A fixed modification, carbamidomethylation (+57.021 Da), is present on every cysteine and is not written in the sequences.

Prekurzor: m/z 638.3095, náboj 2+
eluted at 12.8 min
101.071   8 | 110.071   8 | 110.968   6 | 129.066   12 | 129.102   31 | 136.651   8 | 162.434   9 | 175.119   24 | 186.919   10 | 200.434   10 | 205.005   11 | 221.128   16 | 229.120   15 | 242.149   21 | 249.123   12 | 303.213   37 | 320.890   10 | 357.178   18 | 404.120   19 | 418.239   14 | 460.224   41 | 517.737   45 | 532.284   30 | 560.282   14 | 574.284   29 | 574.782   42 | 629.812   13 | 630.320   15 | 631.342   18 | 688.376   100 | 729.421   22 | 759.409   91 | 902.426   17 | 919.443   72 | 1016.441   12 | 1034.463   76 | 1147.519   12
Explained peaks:
| m/z | ion |
|---|---|
| 688.376 | y6+ |
| 759.409 | y7+ |
| 1034.463 | y9+ |
| 919.443 | y8+ |
| 517.737 | y9++ |
| 460.224 | y8++ |
| 303.213 | y2+ |
| 129.102 | y1-H2O+ |
| 532.284 | y4+ |
| 574.284 | y10++ |
| 242.149 | b3+ |
| 404.120 | internal DCAG |
| 357.178 | b4+ |
| 631.342 | y5+ |
| 902.426 | y8-NH3+ |
| 229.120 | internal LD |
| 418.239 | y3+ |
| 129.066 | b2+ |
| 101.071 | a2+ |
Putative peptide: GALDCAGVNDRK, probability 0.99
Cleavages seen: 9 of 11 | Protein match: Small ribosomal subunit protein uS12 (rpsL, Q9KUZ9) | Residues: 100-111 | Order not fixed by the main ion series: G1-A2, R11-K12

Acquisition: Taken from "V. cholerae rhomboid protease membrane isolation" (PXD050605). Sample source (organism): Vibrio cholerae O1 biovar El Tor str. N16961. Sample details: strain: N16961; material: membrane fraction; fraction: gel band 10. Enzyme: trypsin. Recorded on Orbitrap Fusion Lumos.